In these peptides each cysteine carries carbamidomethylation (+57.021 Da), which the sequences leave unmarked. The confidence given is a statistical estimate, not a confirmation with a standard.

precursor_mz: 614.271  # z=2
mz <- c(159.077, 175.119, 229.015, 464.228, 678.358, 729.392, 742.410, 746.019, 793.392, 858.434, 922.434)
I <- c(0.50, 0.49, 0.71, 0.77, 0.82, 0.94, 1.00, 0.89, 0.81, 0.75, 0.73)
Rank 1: SAM(ox)EDTLAAM(ox)R [firm]
Elemental formula: C47H82N14O20S2; Calculated monoisotopic mass: 1226.5271 Da; Bond coverage: 6 of 10
Peaks accounted for: 159.077 = b2; 175.119 = y1; 464.228 = y4; 678.358 = y6; 729.392 = y7-CH4SO; 793.392 = y7; 858.434 = y8-CH4SO; 922.434 = y8

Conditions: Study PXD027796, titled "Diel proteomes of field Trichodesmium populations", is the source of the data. Proteins were proteolysed with trypsin. Which instrument? Q Exactive HF.